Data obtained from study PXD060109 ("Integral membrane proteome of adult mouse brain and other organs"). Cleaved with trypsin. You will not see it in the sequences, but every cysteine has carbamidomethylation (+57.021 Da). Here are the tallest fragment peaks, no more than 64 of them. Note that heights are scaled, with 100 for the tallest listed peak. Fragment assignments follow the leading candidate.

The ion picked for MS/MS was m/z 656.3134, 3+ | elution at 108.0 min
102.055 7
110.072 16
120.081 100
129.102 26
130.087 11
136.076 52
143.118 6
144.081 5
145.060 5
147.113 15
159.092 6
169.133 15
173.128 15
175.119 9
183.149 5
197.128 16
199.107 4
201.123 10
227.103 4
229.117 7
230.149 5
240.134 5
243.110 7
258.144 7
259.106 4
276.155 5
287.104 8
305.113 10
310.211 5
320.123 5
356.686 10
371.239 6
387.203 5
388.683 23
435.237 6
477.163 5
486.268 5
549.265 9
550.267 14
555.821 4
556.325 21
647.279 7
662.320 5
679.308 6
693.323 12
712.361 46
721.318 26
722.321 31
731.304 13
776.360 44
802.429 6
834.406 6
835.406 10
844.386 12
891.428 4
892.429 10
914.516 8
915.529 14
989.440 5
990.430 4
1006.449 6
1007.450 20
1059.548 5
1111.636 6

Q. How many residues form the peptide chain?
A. Residue count: 16.

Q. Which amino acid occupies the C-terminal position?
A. The residue is arginine (R).

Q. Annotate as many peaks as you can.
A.
ion	m/z
y1	175.119
y3	435.237
y4	550.267
y5	679.308
y6	776.360
y6(2+)	388.683
b2	229.117
b6	731.304
b7	844.386
b8	1007.450
y3-CH4SO	371.239
y4-CH4SO	486.268
y6-CH4SO	712.361
y6-CH4SO(2+)	356.686
y9-CH4SO	1059.548
b8-H2O	989.440
b8-NH3	990.430
a2	201.123
immonium E	102.055
immonium Y	136.076

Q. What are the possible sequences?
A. VEMENQIYAIPEDIM[+15.9949]R, probability 99%

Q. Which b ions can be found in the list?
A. b2, b6, b7 and b8.

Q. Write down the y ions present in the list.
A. y1, y3, y4, y5 and y6.

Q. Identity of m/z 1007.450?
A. At m/z 1007.450: b8, corresponding to the first 8 residues (VEMENQIY), charge 1+.